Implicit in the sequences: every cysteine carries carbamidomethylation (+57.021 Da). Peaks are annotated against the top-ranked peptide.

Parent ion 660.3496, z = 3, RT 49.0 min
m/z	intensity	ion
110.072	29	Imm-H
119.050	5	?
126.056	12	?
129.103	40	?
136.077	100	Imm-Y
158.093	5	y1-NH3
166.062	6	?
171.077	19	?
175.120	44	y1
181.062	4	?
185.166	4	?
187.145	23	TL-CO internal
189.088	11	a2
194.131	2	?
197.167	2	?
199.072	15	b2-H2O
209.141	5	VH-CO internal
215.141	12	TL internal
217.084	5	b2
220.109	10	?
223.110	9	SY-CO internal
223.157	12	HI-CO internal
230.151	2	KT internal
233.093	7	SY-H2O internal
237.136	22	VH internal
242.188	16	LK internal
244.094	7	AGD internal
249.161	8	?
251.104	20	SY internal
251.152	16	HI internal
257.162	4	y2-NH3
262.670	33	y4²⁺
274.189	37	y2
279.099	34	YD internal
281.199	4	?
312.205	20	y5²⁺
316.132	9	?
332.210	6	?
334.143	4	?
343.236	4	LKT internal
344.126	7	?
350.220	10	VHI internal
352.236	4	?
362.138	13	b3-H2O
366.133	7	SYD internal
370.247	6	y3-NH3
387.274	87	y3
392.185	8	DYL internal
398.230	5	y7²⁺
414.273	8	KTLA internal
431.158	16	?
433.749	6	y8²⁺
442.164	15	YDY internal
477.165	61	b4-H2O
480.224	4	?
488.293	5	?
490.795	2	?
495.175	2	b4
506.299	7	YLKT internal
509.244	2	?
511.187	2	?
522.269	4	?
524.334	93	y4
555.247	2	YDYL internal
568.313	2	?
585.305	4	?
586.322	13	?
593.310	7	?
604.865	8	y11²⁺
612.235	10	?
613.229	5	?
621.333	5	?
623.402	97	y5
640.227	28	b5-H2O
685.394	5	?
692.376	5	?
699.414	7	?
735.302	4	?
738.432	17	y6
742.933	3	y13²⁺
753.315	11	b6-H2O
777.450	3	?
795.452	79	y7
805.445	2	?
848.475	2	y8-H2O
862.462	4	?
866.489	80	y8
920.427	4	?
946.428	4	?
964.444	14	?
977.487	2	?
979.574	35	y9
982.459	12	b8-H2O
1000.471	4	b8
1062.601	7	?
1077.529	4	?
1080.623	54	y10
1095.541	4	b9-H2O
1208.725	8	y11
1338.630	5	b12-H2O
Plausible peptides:
  ESYDYLKTLAGDVHIVR (prob. 99%)
Mods: none
Formula: C89H139N23O28
Calculated monoisotopic mass: 1978.0160 Da
Error: +5.5 ppm
Intensity explained: 81%
Cleavages seen: 13 of 16
Protein match: Vacuolar protein sorting-associated protein 29 (VPS29, Q9UBQ0)
Protein positions: 44-60
Residues the ladder does not order: E1-S2, Y3-D4, Y5-L6

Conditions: The biological source of the sample is Homo sapiens. Proteolysis was carried out with trypsin. Fragmentation was done with HCD.